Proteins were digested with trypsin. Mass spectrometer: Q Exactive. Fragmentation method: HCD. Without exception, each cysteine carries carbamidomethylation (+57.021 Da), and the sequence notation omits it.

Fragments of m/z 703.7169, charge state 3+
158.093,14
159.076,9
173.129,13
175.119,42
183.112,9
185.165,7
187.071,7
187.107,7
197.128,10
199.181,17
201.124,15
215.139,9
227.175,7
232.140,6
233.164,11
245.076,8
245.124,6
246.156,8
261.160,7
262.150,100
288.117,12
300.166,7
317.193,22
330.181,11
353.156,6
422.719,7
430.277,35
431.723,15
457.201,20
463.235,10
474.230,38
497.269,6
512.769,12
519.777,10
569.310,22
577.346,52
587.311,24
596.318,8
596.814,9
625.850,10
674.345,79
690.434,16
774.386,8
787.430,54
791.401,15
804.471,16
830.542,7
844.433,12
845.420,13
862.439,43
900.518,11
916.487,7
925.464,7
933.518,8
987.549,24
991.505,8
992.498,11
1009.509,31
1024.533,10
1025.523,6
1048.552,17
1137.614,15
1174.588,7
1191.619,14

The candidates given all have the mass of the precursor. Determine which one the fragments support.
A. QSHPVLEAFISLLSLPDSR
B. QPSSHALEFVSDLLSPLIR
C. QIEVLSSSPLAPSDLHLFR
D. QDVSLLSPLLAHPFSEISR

A

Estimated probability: 0.99
Fragment ions:
ion	m/z
y_1-NH3+	158.093
IS-CO internal	173.129
y_1+	175.119
IS-H2O internal	183.112
PV internal	197.128
LL-CO internal	199.181
IS internal	201.124
LL internal	227.175
FI-CO internal	233.164
y_2-NH3+	245.124
FI internal	261.160
y_2+	262.150
b_3+	353.156
b_8-H2O++	422.719
b_8++	431.723
y_4-NH3+	457.201
y_4+	474.230
y_5+	587.311
y_6+	674.345
y_7+	787.430
b_7+	791.401
b_8-H2O+	844.433
b_8-NH3+	845.420
b_8+	862.439
y_8+	900.518
y_9+	987.549
b_9-H2O+	991.505
b_9+	1009.509
b_11-H2O+	1191.619